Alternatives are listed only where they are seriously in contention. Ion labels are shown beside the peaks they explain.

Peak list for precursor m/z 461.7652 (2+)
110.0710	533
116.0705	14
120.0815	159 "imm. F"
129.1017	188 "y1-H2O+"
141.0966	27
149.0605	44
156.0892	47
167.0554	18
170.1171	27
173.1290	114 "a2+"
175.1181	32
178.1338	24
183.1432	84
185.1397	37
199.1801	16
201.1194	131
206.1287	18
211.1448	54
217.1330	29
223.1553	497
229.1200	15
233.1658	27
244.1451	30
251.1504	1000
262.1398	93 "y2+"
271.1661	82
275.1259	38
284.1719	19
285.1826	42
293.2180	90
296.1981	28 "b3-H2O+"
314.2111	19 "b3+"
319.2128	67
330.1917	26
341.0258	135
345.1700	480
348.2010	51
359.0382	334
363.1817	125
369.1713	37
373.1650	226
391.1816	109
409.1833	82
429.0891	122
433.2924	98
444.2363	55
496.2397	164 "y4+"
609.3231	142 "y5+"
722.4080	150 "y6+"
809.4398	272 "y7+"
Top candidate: ISILSFDK (prob. 0.75) or SILLAYDK (prob. 0.25)
More than one sequence is compatible with the scan.
Precursor neutral mass: 921.516 Da

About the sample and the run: The digesting enzyme was trypsin.